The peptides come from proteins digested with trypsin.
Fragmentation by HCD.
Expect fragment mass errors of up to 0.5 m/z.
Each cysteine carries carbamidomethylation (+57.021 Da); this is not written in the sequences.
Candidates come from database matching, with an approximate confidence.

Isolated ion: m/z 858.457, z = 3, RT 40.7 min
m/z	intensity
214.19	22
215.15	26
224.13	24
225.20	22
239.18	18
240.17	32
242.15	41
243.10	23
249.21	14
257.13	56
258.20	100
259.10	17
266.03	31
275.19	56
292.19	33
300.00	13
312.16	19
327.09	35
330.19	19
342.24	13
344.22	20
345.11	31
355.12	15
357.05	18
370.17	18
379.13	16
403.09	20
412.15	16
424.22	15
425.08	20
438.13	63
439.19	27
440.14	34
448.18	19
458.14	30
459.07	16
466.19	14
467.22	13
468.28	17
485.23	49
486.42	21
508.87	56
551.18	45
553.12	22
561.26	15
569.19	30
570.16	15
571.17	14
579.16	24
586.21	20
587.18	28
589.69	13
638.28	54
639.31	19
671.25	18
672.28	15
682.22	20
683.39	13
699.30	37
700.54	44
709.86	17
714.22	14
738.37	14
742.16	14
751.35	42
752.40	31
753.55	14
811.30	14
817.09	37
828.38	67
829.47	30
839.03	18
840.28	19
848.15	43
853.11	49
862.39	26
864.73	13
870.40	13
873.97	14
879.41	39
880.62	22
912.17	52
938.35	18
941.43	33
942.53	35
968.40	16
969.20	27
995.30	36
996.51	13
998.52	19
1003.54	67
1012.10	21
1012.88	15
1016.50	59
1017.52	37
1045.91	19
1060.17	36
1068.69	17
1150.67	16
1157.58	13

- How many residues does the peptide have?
  The peptide is 24 residues long.

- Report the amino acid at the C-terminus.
  Lysine, symbol K.

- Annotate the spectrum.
  275.19 [y2 +QK] | 438.13 [y3 +Y] | 551.18 [y4 +L] | 638.28 [y5 +S] | 751.35 [y6 +L] | 879.41 [y7 +Q] | 440.14 [y7^2] | 1016.50 [y8 +H] | 508.87 [y8^2] | 817.09 [y15^2] | 242.15 [b2 +KL] | 370.17 [b4 +GA] | 485.23 [b5 +D] | 586.21 [b6 +T] | 699.30 [b7 +I] | 828.38 [b8 +E] | 941.43 [b9 +I] | 998.52 [b10 +G] | 848.15 [b17^2] | 912.17 [b18^2 +Q] | 968.40 [b19^2 +L] | 1012.10 [b20^2 +S] | 1068.69 [b21^2 +L] | 257.13 [y2-H2O] | 862.39 [y7-NH3] | 224.13 [b2-H2O] | 839.03 [b17-H2O^2] | 486.42 [b5 isotope] | 639.31 [y5 isotope] | 829.47 [b8 isotope] | 1017.52 [y8 isotope]

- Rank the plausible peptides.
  {"KLGADTIEIGTGNSSIHQLSLYQK": "99%"}

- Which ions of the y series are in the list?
  y2, y3, y4, y5, y6, y7, y8 and y15.

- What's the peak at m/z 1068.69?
  m/z 1068.69 represents b21^2, namely the first 21 residues (KLGADTIEIGTGNSSIHQLSL), charge 2+.

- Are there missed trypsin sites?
  Missed after K1; count 1.